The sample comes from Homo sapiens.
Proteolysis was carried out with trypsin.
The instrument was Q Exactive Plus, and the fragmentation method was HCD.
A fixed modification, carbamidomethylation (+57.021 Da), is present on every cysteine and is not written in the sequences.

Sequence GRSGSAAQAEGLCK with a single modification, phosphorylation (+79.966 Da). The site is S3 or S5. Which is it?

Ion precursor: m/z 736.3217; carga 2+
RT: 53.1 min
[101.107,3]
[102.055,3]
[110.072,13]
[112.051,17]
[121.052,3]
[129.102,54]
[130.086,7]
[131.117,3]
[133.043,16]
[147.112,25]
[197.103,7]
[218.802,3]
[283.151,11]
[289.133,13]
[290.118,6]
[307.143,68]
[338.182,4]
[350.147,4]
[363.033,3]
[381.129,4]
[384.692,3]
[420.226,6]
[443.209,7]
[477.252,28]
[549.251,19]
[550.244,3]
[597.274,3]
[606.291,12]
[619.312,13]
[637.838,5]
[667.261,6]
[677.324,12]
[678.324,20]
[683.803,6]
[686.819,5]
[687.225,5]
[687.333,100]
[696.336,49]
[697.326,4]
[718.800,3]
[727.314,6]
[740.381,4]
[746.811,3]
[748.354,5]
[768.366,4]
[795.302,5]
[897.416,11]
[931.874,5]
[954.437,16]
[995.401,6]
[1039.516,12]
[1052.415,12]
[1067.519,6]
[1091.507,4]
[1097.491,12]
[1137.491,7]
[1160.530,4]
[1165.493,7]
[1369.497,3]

Ion evidence (b3 at 381.129 and y11 at 1091.507) fits S3, not S5. With the modification at S3, the peptide reads GRS[+79.9663]GSAAQAEGLCK.

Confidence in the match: 0.90
Alternatives: GRSGS[+79.9663]AAQAEGLCK - 0.05
Identified fragments, assuming the first: 101.107 (imm K) | 102.055 (imm E) | 129.102 (y1-H2O) | 130.086 (y1-NH3) | 133.043 (imm C(cam)) | 147.112 (y1) | 197.103 (b2-NH3) | 283.151 (b3-H3PO4) | 289.133 (y2-H2O) | 290.118 (y2-NH3) | 307.143 (y2) | 381.129 (b3) | 384.692 (b9-H3PO4 2+) | 420.226 (y3) | 477.252 (y4) | 606.291 (y5) | 667.261 (b7) | 677.324 (y6) | 687.333 (p-H3PO4 2+) | 697.326 (b8-H3PO4) | 727.314 (p-H2O 2+) | 768.366 (b9-H3PO4) | 795.302 (b8) | 897.416 (b10-H3PO4) | 954.437 (b11-H3PO4) | 995.401 (b10) | 1052.415 (b11) | 1067.519 (b12-H3PO4) | 1091.507 (y11) | 1160.530 (y12-H3PO4) | 1165.493 (b12)